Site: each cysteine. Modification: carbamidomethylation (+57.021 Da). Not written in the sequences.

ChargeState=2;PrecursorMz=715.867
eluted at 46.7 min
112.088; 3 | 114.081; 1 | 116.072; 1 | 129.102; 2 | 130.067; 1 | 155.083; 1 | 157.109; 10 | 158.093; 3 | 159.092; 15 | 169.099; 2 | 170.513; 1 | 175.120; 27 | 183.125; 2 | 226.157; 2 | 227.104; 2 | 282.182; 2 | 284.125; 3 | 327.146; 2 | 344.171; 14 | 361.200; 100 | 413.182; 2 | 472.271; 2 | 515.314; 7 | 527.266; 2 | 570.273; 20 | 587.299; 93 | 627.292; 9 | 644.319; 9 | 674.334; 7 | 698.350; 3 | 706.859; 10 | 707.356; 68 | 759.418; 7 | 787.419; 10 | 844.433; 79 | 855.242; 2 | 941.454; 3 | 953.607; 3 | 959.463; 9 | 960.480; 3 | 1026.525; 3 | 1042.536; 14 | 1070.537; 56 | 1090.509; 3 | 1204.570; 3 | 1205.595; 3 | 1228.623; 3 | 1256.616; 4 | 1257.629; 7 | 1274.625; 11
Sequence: RALMDSLGPEWR
Probability: 99%
Modifications: none; Molecular formula: C62H99N19O18S; Calculated mass: 1429.7136 Da; Share of listed intensity explained: 92%; Cleavages seen: 9 of 11; Species: Homo sapiens; Neutral mass: 1429.719 Da
Annotated peaks: 112.09 (imm(R-NH3)), 155.08 (internal GP), 157.11 (y1-H2O), 158.09 (y1-NH3), 159.09 (imm(W)), 175.12 (y1), 227.10 (internal PE), 284.13 (internal GPE), 344.17 (y2-NH3), 361.20 (y2), 413.18 (internal PEW), 472.27 (b4), 570.27 (b5-NH3), 587.30 (b5), 627.29 (y5-NH3), 644.32 (y5), 674.33 (b6), 706.86 (precursor-H2O++), 707.36 (precursor-NH3++), 759.42 (a7), 787.42 (b7), 844.43 (b8), 941.45 (y8-H2O), 959.46 (y8), 1042.54 (a10), 1070.54 (b10), 1090.51 (y9), 1228.62 (a11), 1256.62 (b11), 1274.63 (y11)

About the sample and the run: Sample: Homo sapiens. The experiment used HCD for fragmentation.